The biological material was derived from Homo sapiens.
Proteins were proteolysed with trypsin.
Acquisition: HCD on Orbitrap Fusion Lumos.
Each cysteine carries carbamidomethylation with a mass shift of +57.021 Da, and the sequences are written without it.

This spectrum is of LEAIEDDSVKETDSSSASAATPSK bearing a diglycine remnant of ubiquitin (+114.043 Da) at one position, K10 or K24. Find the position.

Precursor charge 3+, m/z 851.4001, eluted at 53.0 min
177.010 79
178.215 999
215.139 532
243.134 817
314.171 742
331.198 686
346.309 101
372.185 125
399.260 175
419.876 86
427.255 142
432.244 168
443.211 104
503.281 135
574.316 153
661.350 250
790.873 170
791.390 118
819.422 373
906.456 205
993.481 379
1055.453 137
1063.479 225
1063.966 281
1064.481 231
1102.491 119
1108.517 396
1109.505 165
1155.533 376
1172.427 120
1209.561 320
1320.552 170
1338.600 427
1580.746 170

For y3 at 331.198, y12 at 1108.517 and y14 at 1338.600, K10 gives a match and placement on K24 gives none. The site is K10, that is, LEAIEDDSVK(gg)ETDSSSASAATPSK.

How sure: firm
Identified fragments:
243.134  b2
314.171  b3
331.198  y3
215.139  a2
1338.600  y14
1108.517  y12
993.481  y11
1155.533  y22^2
819.422  y9
1209.561  y13
661.350  y7
1063.479  y20^2
906.456  y10
399.260  a4
1580.746  y15
790.873  y15^2
432.244  y4
574.316  y6
427.255  b4
503.281  y5
372.185  internal K(gg)E
1102.491  b21-H2O^2
443.211  internal EAIE